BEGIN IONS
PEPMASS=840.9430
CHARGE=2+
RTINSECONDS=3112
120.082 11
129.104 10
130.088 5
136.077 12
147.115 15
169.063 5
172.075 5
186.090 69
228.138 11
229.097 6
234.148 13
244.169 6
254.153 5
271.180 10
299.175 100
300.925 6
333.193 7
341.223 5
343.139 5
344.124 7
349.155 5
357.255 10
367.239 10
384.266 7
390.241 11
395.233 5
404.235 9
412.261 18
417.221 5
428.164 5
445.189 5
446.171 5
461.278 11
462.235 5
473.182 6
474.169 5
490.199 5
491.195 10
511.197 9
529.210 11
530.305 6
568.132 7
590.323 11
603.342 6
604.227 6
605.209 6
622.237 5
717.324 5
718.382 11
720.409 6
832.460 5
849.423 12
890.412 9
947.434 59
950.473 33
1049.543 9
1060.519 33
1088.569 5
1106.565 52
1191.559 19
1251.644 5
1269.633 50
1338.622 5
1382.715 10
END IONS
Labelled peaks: 129.104 y(1)-H2O | 130.088 y(1)-NH3 | 136.077 Imm-Y | 147.115 y(1) | 169.063 b(2)-NH3 | 186.090 b(2) | 228.138 int NL | 234.148 y(2) | 271.180 a(3) | 299.175 b(3) | 341.223 int NLL | 384.266 a(4) | 390.241 y(4) | 395.233 b(4)-NH3 | 412.261 b(4) | 461.278 y(5) | 490.199 int TMQE | 590.323 y(6) | 718.382 y(7) | 832.460 b(8) | 849.423 y(8) | 950.473 y(9) | 1049.543 y(10) | 1106.565 y(11) | 1269.633 y(12) | 1382.715 y(13)
Suggested sequence: ANLLYGVTMQEAGVSK (high)
Theoretical neutral mass: 1679.8553 Da
Error: +9.6 ppm
Backbone bonds with an ion: 13 of 15
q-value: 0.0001
Order not shown by the fragments: A1-N2, G13-V14

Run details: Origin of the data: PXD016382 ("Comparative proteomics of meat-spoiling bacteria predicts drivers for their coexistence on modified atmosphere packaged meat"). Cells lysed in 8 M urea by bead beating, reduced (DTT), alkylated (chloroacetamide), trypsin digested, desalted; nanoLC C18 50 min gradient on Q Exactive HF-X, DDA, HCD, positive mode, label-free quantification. Sample conditions: material: bacterial cells; medium: meat simulation medium; time: exponential growth phase. Peptides were generated by digestion with trypsin. Peptides were fragmented with HCD and the spectra were recorded on Q Exactive HF-X.